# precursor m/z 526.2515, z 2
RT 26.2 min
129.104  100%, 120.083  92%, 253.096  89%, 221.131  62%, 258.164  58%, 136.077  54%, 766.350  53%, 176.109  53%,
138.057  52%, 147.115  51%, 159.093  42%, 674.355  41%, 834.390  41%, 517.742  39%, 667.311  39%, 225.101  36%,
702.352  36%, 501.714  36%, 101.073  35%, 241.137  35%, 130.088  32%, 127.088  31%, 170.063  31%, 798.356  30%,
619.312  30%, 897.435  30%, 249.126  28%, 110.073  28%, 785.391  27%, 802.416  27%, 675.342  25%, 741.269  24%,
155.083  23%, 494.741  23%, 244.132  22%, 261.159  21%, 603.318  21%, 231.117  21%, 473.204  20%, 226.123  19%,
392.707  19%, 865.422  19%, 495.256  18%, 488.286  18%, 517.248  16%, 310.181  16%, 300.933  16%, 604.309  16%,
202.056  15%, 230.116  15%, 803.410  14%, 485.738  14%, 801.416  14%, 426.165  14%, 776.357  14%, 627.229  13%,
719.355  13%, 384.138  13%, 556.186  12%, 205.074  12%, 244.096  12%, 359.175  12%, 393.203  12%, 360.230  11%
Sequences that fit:
#1 WVM[Oxidation]GEQSAK [90%]
Modifications: oxidation on M3
Molecular formula: C45H70N12O15S
Calculated mass: 1050.4804 Da
Mass error: +7.6 ppm
Explained intensity: 23%
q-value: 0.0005
Neutral mass: 1050.488 Da
Peak annotations: 129.104 y1-H2O, 130.088 y1-NH3, 147.115 y1, 159.093 imm W, 258.164 a2, 517.248 precursor-H2O^2+, 517.742 precursor-NH3^2+, 619.312 y6, 766.350 y7, 865.422 y8

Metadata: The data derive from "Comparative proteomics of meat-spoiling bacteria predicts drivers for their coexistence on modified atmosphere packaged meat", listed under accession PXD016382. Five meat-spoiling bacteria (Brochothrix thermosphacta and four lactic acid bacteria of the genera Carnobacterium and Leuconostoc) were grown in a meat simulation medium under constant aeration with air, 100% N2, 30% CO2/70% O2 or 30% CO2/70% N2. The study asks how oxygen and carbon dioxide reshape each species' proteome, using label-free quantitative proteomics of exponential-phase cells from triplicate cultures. Recorded for this sample: material: bacterial cells; medium: meat simulation medium; time: exponential growth phase. Protein cleavage by trypsin. Acquired on Q Exactive HF-X with HCD.